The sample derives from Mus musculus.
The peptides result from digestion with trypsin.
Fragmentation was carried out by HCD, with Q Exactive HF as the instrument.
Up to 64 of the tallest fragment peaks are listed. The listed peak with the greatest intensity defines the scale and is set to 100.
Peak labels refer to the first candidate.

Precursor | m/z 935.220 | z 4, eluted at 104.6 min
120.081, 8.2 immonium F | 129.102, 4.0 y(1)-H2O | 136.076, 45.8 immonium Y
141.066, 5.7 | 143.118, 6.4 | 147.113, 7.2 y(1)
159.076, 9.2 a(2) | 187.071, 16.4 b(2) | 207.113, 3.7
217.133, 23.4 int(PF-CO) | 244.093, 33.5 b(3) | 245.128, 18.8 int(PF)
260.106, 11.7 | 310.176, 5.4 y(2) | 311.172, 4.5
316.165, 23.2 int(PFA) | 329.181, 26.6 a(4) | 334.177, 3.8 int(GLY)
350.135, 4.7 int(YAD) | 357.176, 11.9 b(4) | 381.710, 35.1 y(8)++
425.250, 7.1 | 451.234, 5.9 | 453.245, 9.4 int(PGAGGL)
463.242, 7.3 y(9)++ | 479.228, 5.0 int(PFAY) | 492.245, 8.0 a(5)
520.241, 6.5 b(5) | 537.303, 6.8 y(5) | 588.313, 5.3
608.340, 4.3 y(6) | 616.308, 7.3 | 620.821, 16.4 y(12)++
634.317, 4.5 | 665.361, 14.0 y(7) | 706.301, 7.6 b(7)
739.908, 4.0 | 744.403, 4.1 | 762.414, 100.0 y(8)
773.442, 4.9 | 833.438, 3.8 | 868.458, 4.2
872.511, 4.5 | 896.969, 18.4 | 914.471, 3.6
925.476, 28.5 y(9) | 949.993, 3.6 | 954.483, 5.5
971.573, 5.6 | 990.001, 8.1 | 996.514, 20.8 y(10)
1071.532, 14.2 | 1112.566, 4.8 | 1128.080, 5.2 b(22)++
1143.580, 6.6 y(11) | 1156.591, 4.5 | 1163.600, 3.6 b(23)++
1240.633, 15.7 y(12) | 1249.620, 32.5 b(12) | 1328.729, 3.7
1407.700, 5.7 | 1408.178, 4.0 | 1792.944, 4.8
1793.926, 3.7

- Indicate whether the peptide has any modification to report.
  No, none.

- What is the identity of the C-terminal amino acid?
  Lysine, symbol K.

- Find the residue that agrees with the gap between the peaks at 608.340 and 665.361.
  gap=57.021; residue=glycine (G); residue mass=57.021

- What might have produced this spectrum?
  GEGLYADPYGLLHEGRLSLAAAAGDPFAYPGAGGLYK, near certain

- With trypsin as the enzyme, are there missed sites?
  1, on the C-terminal side of R16.

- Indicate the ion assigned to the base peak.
  You are looking at y(8) at m/z 762.414, which corresponds to the last 8 residues (PGAGGLYK), charge 1+.

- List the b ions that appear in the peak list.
  b2, b3, b4, b5, b7, b12, b22 and b23.